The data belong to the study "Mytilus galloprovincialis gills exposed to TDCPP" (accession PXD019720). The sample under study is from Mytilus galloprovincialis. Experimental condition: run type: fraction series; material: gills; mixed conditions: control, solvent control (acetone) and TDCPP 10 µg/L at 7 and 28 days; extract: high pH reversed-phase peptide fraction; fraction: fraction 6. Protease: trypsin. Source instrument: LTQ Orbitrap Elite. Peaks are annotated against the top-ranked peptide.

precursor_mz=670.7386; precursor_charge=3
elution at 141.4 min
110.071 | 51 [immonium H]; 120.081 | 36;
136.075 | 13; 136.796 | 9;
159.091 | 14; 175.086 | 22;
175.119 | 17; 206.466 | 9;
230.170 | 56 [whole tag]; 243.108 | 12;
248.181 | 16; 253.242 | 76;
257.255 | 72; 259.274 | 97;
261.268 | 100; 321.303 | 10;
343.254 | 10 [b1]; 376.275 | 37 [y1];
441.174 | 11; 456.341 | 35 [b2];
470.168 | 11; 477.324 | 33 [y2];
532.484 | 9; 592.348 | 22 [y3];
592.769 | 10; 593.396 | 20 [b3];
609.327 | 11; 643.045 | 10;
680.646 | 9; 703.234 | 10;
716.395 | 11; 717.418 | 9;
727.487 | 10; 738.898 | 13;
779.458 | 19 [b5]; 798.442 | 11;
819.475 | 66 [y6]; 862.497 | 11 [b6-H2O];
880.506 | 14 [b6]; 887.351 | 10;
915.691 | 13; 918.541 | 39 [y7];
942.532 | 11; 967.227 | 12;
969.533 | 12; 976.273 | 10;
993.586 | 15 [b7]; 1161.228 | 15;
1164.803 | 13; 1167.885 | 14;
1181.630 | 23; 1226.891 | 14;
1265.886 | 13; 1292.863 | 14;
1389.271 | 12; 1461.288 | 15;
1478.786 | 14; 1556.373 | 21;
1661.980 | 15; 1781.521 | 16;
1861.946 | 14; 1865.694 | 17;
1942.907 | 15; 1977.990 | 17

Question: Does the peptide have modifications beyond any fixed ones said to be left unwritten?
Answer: Yes, namely a TMT 6/10/11-plex tag on the N-terminus and a TMT 6/10/11-plex tag on K15.

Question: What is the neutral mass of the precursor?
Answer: Computed: 2009.194 Da. Method: (m/z − 1.00728) × 3.

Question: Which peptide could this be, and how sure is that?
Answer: (+229.16)-ILHADTLVVGGLDTK(+229.16) (confident)

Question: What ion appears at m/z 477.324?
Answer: Ion: y2. m/z: 477.324. Corresponds to the last 2 residues (TK), charge 1+.

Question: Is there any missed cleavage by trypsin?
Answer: Zero.

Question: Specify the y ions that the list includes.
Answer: y1, y2, y3, y6 and y7.

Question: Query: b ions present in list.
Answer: b1, b2, b3, b5, b6 and b7.